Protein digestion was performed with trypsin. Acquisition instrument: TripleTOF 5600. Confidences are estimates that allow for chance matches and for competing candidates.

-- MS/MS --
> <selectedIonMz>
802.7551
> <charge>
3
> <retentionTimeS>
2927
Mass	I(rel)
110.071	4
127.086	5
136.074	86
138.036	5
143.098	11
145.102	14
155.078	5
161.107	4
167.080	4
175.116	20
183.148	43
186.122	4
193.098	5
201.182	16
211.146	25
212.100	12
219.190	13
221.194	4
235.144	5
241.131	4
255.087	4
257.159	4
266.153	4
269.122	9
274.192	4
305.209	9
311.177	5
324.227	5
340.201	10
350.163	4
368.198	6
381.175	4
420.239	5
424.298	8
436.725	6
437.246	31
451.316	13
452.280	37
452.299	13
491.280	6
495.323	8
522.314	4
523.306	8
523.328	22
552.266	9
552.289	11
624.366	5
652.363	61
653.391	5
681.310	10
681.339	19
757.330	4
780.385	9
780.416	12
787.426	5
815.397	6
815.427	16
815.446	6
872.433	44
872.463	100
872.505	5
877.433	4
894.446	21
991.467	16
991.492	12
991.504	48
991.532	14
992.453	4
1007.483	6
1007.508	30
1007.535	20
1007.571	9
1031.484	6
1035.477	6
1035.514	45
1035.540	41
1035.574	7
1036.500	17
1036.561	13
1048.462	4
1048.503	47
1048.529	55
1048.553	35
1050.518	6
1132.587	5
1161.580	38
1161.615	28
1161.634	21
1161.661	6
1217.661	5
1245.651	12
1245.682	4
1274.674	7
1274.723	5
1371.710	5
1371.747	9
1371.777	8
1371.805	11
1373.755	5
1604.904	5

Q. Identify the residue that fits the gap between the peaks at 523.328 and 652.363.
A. It works out to 129.035, which fits glutamate (E) (residue mass 129.043).

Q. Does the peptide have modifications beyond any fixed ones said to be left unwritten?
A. Yes. Present: an iTRAQ 8-plex tag on the N-terminus.

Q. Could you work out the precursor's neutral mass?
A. Take the m/z, subtract 1.00728, multiply what remains by 3, and you get 2405.243 Da.

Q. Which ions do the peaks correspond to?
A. y1 +R 175.116 | y2 +V 274.192 | y3 +Y 437.246 | y5 +ED 681.310 | y6 +V 780.385 | y7 +N 894.446 | y8 +P 991.492 | y9 +G 1048.503 | y10 +I 1161.580 | y11 +I 1274.674 | y12 +P 1371.710 | b1 +(+304.21)-F 452.280 | b2 +A 523.328 | b3 +E 652.363 | b4 +Y 815.427 | b5 +G 872.433 | b6 +Y 1035.514 | b8 +PI 1245.651 | y2-NH3 257.159 | y9-NH3 1031.484 | a2 495.323 | a3 624.366 | a4 787.426 | a6 1007.508 | int(GPN) 269.122 | int(PII) 324.227 | imm. Y 136.074

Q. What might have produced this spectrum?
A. (+304.21)-FAEYGYPIIGPNVEDYVR (0.99)

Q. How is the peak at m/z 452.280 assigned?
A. That peak, m/z 452.280, is b1: the first residue (F), charge 1+.

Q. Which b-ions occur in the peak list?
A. b1, b2, b3, b4, b5, b6 and b8.

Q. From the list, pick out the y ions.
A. y1, y2, y3, y5, y6, y7, y8, y9, y10, y11 and y12.